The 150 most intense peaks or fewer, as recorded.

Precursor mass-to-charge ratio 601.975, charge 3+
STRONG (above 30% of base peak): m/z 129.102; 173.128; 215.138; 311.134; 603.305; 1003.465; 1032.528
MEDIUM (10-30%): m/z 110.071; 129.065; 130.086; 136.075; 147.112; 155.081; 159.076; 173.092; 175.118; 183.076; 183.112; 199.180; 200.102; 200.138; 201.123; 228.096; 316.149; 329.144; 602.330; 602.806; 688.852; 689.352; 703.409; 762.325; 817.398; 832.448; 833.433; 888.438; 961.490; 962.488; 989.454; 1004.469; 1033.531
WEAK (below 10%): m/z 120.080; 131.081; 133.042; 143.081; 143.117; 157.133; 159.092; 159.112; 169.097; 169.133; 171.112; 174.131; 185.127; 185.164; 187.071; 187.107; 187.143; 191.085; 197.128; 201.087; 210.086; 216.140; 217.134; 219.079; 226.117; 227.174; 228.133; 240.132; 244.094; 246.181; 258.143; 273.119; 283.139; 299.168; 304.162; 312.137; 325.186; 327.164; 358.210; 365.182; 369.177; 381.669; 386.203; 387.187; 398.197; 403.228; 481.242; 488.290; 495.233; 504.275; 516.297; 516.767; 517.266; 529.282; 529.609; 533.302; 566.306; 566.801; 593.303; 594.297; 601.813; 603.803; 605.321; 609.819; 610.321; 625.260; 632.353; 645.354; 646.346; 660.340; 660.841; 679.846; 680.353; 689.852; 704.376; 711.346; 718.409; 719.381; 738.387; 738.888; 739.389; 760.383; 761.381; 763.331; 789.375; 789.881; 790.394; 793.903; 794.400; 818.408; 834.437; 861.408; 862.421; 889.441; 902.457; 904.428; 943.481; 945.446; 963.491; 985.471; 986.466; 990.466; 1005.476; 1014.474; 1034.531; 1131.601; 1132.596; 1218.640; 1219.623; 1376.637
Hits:
1) EAQVGTSVAEEAVRTEK, probability 99%
Modified residues: none | Formula: C74H126N22O30 | Monoisotopic mass: 1802.9010 Da | Matched intensity: 35% | Bonds covered: 12 of 16 | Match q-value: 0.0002 | Observed mass: 1802.903 Da | Order taken from the database: E1-A2, A12-V13, R14-E16
Annotation: 311.13 -> b3-18; 1032.53 -> y9; 129.10 -> y1-18; 688.85 -> y13^2; 147.11 -> y1; 961.49 -> y8; 1033.53 -> y9 iso1; 183.08 -> b2-18; 832.45 -> y7; 689.35 -> y13^2 iso1; 173.09 -> a2; 962.49 -> y8 iso1; 130.09 -> y1-17; 703.41 -> y6; 329.14 -> b3; 609.82 -> y11^2; 201.09 -> b2; 516.77 -> y9^2; 689.85 -> y13^2 iso2; 738.39 -> y14^2; 312.14 -> b3-18 iso1; 1034.53 -> y9 iso2; 533.30 -> y4; 1131.60 -> y10; 1218.64 -> y11; 610.32 -> y11^2 iso1; 660.34 -> y12^2; 738.89 -> y14^2 iso1; 566.31 -> y10^2; 258.14 -> y2-18; 679.85 -> y13-18^2; 299.17 -> internal-AQV; 680.35 -> y13-18^2 iso1; 660.84 -> y12^2 iso1; 963.49 -> y8 iso2; 517.27 -> y9^2 iso1; 1132.60 -> y10 iso1; 794.40 -> y15-17^2 iso1; 386.20 -> internal-QVGT; 943.48 -> y8-18; 481.24 -> y8^2; 793.90 -> y15-17^2; 739.39 -> y14^2 iso2; 387.19 -> internal-SVAE; 902.46 -> parent^2

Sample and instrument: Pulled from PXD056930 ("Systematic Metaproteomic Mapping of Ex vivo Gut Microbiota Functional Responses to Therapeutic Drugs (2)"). Experimental condition: organism: human gut metagenome; material: feces (ex vivo cultured gut microbiota). Protease for the digest: trypsin. Spectra from Orbitrap Exploris 480, fragmentation method HCD.